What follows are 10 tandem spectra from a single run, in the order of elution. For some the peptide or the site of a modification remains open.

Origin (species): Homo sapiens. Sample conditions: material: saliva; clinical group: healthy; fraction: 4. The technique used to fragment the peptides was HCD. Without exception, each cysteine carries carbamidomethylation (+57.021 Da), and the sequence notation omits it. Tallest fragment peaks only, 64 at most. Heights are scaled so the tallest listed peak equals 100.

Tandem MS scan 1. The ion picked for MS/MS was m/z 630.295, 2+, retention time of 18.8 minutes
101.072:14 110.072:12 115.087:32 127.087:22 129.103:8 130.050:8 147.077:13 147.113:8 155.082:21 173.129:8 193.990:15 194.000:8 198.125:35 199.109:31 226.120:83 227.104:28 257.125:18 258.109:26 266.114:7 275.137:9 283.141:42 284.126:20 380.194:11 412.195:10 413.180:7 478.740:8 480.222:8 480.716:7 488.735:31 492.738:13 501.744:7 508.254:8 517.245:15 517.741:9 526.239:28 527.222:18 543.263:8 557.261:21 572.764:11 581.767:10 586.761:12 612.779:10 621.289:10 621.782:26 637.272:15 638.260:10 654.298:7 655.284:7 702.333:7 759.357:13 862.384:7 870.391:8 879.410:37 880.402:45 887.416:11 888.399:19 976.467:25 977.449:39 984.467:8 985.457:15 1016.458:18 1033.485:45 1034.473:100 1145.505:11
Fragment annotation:
147.077: y1 +Q
275.137: y2 +Q
412.195: y3 +H
526.239: y5 +GG
654.298: y6 +Q
880.402: y8 +PQ[Deamidated]
977.449: y9 +P
1034.473: y10 +G
517.741: y10^2
581.767: y11^2 +Q
226.120: b2 +PQ
283.141: b3 +G
380.194: b4 +P
985.457: b10
557.261: b11^2 +Q
130.050: y1-NH3
257.125: y2-H2O
258.109: y2-NH3
637.272: y6-NH3
480.716: y9-NH3^2
1145.505: y11-NH3
266.114: b3-NH3
198.125: a2
621.289: precursor-H2O^2
621.782: precursor-NH3^2
127.087: int. GP-CO
155.082: int. GP
199.109: int. PQ[Deamidated]-CO
227.104: int. PQ[Deamidated]
101.072: Imm-Q
110.072: Imm-H
Putative peptide: PQGPPQ[Deamidated]QGGHQQ
How sure: uncertain
Runners-up: PQGPPQQ[Deamidated]GGHQQ, uncertain
Same sequence; the site is what is uncertain.
Taxon: Homo sapiens

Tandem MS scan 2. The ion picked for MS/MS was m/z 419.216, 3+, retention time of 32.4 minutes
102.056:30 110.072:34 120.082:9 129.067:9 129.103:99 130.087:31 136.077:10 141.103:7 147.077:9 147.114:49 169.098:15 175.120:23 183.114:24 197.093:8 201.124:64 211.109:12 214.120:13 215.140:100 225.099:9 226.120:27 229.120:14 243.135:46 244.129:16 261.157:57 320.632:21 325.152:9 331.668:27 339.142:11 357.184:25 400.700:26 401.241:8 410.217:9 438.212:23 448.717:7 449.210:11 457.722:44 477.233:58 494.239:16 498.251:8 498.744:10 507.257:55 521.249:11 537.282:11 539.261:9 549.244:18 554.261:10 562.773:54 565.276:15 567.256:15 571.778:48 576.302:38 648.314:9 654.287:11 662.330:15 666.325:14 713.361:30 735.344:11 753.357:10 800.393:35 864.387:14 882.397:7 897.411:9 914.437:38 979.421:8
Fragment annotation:
147.114: y1 +K
261.157: y2 +N
477.233: y4 +SE
576.302: y5 +V
713.361: y6 +H
357.184: y6^2
800.393: y7 +S
400.700: y7^2
914.437: y8 +N
457.722: y8^2
507.257: y9^2 +V
571.778: y10^2 +E
243.135: b2 +IE
498.251: b9^2
129.103: y1-H2O
130.087: y1-NH3
244.129: y2-NH3
897.411: y8-NH3
448.717: y8-H2O^2
449.210: y8-NH3^2
498.744: y9-NH3^2
562.773: y10-H2O^2
662.330: b6-H2O
331.668: b6-H2O^2
215.140: a2
201.124: int. EV-CO
211.109: int. EV-H2O
214.120: int. VN
225.099: int. SH
229.120: int. EV
339.142: int. NSH
438.212: int. VNSH
102.056: Imm-E
110.072: Imm-H
Putative peptide: IEVNSHVSENK
How sure: secure
Runners-up: -
PTMs: none | Chemical formula: C52H86N16O20 | Bonds covered: 9 of 10 | Taxon: Homo sapiens

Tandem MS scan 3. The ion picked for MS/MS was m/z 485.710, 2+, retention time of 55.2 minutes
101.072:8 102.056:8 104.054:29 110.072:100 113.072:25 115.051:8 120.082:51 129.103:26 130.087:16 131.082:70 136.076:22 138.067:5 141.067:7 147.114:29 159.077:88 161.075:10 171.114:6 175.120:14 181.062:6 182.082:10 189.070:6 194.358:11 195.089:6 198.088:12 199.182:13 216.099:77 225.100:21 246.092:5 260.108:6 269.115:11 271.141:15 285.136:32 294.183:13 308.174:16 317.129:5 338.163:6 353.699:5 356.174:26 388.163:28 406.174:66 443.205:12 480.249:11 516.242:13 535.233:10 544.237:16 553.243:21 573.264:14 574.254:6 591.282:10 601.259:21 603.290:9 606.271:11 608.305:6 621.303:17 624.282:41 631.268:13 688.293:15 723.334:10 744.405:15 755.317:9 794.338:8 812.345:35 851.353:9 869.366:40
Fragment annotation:
182.082: y1 +Y
269.115: y2 +S
406.174: y3 +H
553.243: y4 +F
624.282: y5 +A
755.317: y6 +M
812.345: y7 +G
869.366: y8 +G
159.077: b2 +TG
216.099: b3 +G
388.163: y3-H2O
535.233: y4-H2O
606.271: y5-H2O
794.338: y7-H2O
851.353: y8-H2O
141.067: b2-H2O
198.088: b3-H2O
131.082: a2
115.051: int. GG
161.075: int. GM-CO
189.070: int. GM
225.100: int. HS
246.092: int. GGM
260.108: int. GMA
285.136: int. FH
317.129: int. GGMA
356.174: int. AFH
443.205: int. AFHS
104.054: Imm-M
110.072: Imm-H
120.082: Imm-F
136.076: Imm-Y
Putative peptide: TGGMAFHSY
How sure: secure
Runners-up: -
PTMs: none | Chemical formula: C43H59N11O13S | Bonds covered: 8 of 8 | Taxon: Homo sapiens

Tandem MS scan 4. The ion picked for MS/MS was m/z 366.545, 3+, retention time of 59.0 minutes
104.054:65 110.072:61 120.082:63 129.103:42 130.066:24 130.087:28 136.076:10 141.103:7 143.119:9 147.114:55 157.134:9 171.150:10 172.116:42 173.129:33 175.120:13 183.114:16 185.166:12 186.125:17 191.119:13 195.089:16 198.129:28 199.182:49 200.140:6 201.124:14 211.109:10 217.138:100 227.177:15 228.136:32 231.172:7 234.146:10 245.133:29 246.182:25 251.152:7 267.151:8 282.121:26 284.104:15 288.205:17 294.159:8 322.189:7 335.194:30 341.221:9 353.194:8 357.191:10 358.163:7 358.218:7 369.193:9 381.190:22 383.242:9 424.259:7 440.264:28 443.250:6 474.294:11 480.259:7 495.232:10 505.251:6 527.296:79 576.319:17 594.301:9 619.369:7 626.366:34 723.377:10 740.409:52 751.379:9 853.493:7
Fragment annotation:
147.114: y1 +K
246.182: y2 +V
383.242: y3 +H
440.264: y4 +G
527.296: y5 +S
626.366: y6 +V
740.409: y7 +N
853.493: y8 +L
245.133: b2 +ML
358.218: b3 +L
129.103: y1-H2O
130.087: y1-NH3
723.377: y7-NH3
217.138: a2
195.089: int. GH
199.182: int. LL-CO
200.140: int. LN-CO
227.177: int. LL
228.136: int. LN
282.121: int. SGH
294.159: int. GHV
341.221: int. LLN
381.190: int. VSGH
104.054: Imm-M
110.072: Imm-H
Putative peptide: MLLNVSGHVK
How sure: secure
Runners-up: -
PTMs: none | Chemical formula: C48H84N14O13S | Bonds covered: 8 of 9 | Taxon: Homo sapiens

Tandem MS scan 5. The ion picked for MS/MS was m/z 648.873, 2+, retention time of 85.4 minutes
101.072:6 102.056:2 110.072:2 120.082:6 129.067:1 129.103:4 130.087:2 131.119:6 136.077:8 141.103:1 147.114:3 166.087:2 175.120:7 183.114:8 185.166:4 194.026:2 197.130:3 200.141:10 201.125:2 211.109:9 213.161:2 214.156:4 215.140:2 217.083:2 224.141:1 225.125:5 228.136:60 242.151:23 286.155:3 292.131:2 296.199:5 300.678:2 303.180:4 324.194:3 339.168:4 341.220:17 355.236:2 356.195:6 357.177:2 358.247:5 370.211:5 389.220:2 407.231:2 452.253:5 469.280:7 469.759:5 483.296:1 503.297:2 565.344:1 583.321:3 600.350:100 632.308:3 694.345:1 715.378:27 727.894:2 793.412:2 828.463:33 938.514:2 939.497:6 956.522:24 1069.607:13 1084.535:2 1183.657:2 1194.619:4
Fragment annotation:
175.120: y1 +R
303.180: y2 +Q
503.297: y4 +SI
600.350: y5 +P
300.678: y5^2
715.378: y6 +D
828.463: y7 +I
956.522: y8 +Q
1069.607: y9 +L
1183.657: y10 +N
228.136: b2 +LN
341.220: b3 +L
469.280: b4 +Q
286.155: y2-NH3
583.321: y5-NH3
938.514: y8-H2O
939.497: y8-NH3
469.759: y8-H2O^2
211.109: b2-NH3
324.194: b3-NH3
452.253: b4-NH3
200.141: a2
183.114: int. SI-H2O
201.125: int. SI
214.156: int. LQ-CO
242.151: int. LQ
355.236: int. LQI
356.195: int. NLQ
357.177: int. QID
101.072: Imm-Q
Putative peptide: LNLQIDPSIQR
How sure: secure
Runners-up: -
PTMs: none | Chemical formula: C56H97N17O18 | Bonds covered: 9 of 10 | Taxon: Homo sapiens

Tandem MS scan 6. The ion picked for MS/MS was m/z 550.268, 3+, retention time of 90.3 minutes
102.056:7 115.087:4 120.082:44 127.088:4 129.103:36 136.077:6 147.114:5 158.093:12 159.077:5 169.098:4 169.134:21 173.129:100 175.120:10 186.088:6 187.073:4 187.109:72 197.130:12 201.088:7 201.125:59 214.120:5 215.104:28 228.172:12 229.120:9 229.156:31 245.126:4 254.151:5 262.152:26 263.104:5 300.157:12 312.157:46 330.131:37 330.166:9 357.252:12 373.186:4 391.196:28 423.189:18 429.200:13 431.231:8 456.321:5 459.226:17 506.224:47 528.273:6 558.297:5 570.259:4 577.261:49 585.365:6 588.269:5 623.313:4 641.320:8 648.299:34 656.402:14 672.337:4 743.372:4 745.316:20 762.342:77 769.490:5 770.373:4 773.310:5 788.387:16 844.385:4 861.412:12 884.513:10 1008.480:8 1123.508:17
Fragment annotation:
175.120: y1 +R
262.152: y2 +S
391.196: y3 +E
506.224: y4 +D
577.261: y5 +A
648.299: y6 +A
762.342: y7 +N
861.412: y8 +V
1008.480: y9 +F
1123.508: y10 +D
201.125: b2 +SL
330.166: b3 +E
641.320: b6 +PVD
788.387: b7 +F
158.093: y1-NH3
245.126: y2-NH3
373.186: y3-H2O
745.316: y7-NH3
844.385: y8-NH3
312.157: b3-H2O
623.313: b6-H2O
770.373: b7-H2O
173.129: a2
159.077: int. AD-CO
169.134: int. PV-CO
186.088: int. NA
187.073: int. AD
187.109: int. VD-CO
197.130: int. PV
214.120: int. VN
215.104: int. VD
263.104: int. DF
459.226: int. PVDF
558.297: int. PVDFV
672.337: int. PVDFVN
102.056: Imm-E
120.082: Imm-F
Putative peptide: SLEPVDFVNAADESR
How sure: secure
Runners-up: -
PTMs: none | Chemical formula: C70H109N19O27 | Bonds covered: 12 of 14 | Taxon: Homo sapiens

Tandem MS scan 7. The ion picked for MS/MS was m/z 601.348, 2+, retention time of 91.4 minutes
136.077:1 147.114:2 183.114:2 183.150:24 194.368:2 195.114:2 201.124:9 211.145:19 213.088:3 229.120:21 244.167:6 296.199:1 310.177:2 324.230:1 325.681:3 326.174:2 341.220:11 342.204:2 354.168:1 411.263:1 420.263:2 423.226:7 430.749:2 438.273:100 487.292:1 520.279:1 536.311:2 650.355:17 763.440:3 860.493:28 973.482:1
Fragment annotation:
147.114: y1 +K
244.167: y2 +P
341.220: y3 +P
438.273: y4 +P
650.355: y6 +PD
325.681: y6^2
763.440: y7 +I
860.493: y8 +P
430.749: y8^2
487.292: y9^2 +I
229.120: b2 +LD
342.204: b3 +I
420.263: y4-H2O
201.124: a2
183.150: int. IP-CO
195.114: int. PP
211.145: int. IP
213.088: int. PD
324.230: int. IPI
326.174: int. DIP
423.226: int. PIPD
520.279: int. PIPDP
Putative peptide: LDIPIPDPPPK
How sure: secure
Runners-up: -
PTMs: none | Chemical formula: C57H92N12O16 | Bonds covered: 8 of 10 | Taxon: Homo sapiens

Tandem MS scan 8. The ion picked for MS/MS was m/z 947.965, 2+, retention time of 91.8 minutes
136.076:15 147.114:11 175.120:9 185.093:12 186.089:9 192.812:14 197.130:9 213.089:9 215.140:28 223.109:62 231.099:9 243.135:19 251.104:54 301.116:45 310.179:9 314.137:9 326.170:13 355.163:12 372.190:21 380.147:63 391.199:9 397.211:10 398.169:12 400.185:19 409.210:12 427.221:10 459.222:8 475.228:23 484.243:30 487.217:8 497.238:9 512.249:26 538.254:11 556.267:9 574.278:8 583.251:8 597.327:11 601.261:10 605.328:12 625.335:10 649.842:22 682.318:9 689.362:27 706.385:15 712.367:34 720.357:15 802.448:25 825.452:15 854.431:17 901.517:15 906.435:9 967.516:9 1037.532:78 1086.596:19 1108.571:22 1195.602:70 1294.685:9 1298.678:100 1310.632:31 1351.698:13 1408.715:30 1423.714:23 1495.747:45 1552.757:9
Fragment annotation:
512.249: y5
625.335: y6 +L
712.367: y7 +S
825.452: y8 +I
1037.532: y10 +PD
1108.571: y11 +A
1195.602: y12 +S
1351.698: y14 +GV
1408.715: y15 +G
1495.747: y16 +S
186.089: b3 +GGA
301.116: b4 +D
400.185: b5 +V
487.217: b6 +S
601.261: b8 +GG
583.251: b8-H2O
682.318: b9-H2O
372.190: a5
459.222: a6
326.170: int. PDI
397.211: int. APDI
Putative peptide: GGADVSGGVSAPDISLGEGHL
How sure: secure
Runners-up: -
PTMs: none | Chemical formula: C79H127N23O31 | Bonds covered: 13 of 20 | Taxon: Homo sapiens

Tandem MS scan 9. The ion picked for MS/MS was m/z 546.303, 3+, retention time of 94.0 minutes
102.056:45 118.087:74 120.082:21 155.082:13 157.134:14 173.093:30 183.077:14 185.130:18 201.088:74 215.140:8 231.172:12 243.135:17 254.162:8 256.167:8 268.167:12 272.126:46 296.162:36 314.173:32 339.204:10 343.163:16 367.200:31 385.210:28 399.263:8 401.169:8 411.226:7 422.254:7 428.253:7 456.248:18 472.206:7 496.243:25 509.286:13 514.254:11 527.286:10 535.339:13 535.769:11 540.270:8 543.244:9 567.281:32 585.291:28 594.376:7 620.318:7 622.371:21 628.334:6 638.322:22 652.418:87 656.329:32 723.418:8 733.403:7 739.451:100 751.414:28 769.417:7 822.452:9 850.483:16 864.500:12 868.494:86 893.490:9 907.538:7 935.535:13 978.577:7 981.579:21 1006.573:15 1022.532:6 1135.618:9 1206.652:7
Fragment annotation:
118.087: y1 +V
231.172: y2 +L
399.263: y4 +PA
652.418: y6 +PR
739.451: y7 +S
868.494: y8 +E
981.579: y9 +L
201.088: b2 +EA
314.173: b3 +L
385.210: b4 +A
514.254: b5 +E
585.291: b6 +A
656.329: b7 +A
769.417: b8 +L
850.483: y8-H2O
183.077: b2-H2O
296.162: b3-H2O
367.200: b4-H2O
496.243: b5-H2O
567.281: b6-H2O
638.322: b7-H2O
751.414: b15-H2O^2
102.056: a1
173.093: a2
628.334: a7
157.134: int. AL-CO
185.130: int. AL
215.140: int. LE-CO
243.135: int. LE
254.162: int. PR
256.167: int. ALA
272.126: int. AEA
343.163: int. AEAA
422.254: int. PRPA
535.339: int. PRPAL
Putative peptide: EALAEAALESPRPALV
How sure: secure
Runners-up: -
PTMs: none | Chemical formula: C72H121N19O24 | Bonds covered: 12 of 15 | Taxon: Homo sapiens

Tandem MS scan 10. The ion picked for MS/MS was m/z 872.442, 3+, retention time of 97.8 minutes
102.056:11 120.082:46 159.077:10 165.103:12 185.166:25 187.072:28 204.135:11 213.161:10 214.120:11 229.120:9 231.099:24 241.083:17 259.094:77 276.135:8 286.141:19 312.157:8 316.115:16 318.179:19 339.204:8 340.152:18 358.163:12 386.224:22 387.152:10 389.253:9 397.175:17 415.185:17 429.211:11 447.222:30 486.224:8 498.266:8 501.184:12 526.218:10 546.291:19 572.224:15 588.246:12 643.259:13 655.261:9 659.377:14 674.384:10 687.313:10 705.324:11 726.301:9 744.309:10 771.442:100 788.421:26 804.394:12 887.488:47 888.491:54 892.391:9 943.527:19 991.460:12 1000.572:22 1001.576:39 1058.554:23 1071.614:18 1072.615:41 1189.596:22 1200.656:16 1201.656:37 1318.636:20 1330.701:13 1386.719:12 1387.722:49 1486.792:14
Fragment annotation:
204.135: y2 +GK
318.179: y3 +N
447.222: y4 +E
546.291: y5 +V
659.377: y6 +L
788.421: y7 +E
887.488: y8 +V
1000.572: y9 +I
1071.614: y10 +A
1200.656: y11 +E
1386.719: y13 +GE
429.211: y4-H2O
286.141: int. EVG
316.115: int. GEE
340.152: int. EEV-H2O
358.163: int. EEV
387.152: int. GEEA
415.185: int. EEVG
102.056: Imm-E
120.082: Imm-F
Putative peptide: [Acetyl]-GFEPASLKEEVGEEAIVELVENGK
How sure: probable
Runners-up: -
PTMs: acetylation on the N-terminus | Chemical formula: C115H183N27O42 | Bonds covered: 11 of 23 | Taxon: Homo sapiens